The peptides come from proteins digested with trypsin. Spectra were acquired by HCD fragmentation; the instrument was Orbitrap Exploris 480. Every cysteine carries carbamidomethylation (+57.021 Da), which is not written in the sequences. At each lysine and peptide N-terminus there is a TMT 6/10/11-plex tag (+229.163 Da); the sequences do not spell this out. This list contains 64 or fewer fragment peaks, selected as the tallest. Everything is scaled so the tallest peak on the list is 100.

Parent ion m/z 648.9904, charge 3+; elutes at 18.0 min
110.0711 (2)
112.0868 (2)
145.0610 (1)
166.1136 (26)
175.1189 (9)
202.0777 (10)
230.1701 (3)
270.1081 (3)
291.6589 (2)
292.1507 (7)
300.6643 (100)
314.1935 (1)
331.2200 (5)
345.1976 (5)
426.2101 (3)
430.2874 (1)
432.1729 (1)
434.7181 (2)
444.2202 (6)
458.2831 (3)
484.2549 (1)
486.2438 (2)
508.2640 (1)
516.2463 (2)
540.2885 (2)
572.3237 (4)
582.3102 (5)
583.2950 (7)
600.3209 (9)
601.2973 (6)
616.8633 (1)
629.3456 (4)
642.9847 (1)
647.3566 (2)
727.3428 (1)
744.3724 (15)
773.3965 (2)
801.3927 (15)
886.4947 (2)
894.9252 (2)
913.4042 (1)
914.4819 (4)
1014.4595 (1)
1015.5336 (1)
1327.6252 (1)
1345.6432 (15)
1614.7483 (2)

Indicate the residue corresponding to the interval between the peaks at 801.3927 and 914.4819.
The gap comes to 113.0892. The residue that fits is leucine or isoleucine (L/I), residue mass 113.0841.

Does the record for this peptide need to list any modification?
Yes. Modification list: deamidation on N5.

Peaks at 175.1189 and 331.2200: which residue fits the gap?
It works out to 156.1011, which fits arginine (R) (residue mass 156.1011).

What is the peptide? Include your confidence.
DLNGN(+0.98)GITGSADPGDRR, 0.99

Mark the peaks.
- 112.0868: immonium R-17
- 145.0610: internal-GS
- 166.1136: y2^2
- 175.1189: y1
- 230.1701: tag ion
- 270.1081: internal-DPG
- 291.6589: y5-18^2
- 292.1507: y5-17^2
- 300.6643: y5^2
- 314.1935: y2-17
- 331.2200: y2
- 345.1976: b1
- 426.2101: internal-PGDR
- 430.2874: a2
- 458.2831: b2
- 486.2438: y4-17
- 516.2463: y10^2
- 572.3237: b3
- 582.3102: y5-18
- 583.2950: y5-17
- 600.3209: y5
- 601.2973: y12^2
- 629.3456: b4
- 642.9847: precursor-18^3
- 727.3428: b5-17
- 744.3724: b5
- 773.3965: a6
- 801.3927: b6
- 913.4042: y9-17
- 914.4819: b7
- 1014.4595: y10-17
- 1015.5336: b8
- 1327.6252: b12-18
- 1345.6432: b12
- 1614.7483: b15